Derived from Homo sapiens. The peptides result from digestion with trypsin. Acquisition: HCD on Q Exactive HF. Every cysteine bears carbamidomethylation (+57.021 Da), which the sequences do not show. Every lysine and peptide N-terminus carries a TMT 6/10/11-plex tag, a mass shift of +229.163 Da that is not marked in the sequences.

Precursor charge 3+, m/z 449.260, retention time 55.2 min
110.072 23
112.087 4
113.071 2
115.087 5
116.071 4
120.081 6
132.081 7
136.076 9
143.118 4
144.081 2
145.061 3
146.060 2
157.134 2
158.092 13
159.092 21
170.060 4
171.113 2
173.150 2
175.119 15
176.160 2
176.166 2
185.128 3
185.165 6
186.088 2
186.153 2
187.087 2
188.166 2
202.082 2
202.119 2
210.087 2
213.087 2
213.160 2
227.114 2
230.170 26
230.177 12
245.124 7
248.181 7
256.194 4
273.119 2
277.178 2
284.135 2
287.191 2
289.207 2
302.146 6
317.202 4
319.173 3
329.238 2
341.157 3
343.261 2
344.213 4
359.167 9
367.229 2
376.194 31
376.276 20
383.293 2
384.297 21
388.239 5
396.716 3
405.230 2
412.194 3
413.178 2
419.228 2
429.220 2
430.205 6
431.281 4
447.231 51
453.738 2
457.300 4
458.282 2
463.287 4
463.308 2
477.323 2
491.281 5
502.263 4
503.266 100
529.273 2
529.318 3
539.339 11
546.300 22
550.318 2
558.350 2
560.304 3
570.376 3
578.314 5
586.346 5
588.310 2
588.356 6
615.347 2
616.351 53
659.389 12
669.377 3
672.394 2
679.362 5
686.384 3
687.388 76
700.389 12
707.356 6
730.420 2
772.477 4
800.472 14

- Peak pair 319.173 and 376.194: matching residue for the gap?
  Between the peaks lies a gap of 57.021, matching glycine (G), for which the residue mass is 57.021.

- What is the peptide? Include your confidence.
  1) SADIALVAGGSR (99%)

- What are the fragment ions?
  175.119,y1
319.173,y3
376.194,y4
447.231,y5
546.300,y6
659.389,y7
730.420,y8
317.202,b1
388.239,b2
503.266,b3
616.351,b4
687.388,b5
800.472,b6
158.092,y1-NH3
245.124,y2-NH3
302.146,y3-NH3
359.167,y4-NH3
429.220,y5-H2O
430.205,y5-NH3
529.273,y6-NH3
669.377,b5-H2O
289.207,a1
588.356,a4
772.477,a6
143.118,int(VA-CO)
145.061,int(GS)
157.134,int(IA-CO)
171.113,int(VA)
185.128,int(IA)
185.165,int(LV-CO)
186.088,int(AGG)
202.082,int(GGS)
213.160,int(LV)
273.119,int(AGGS)
112.087,imm. R-NH3
230.170,tag ion

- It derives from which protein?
  Large ribosomal subunit protein uL2m (MRPL2, Q5T653), residues 136 to 147.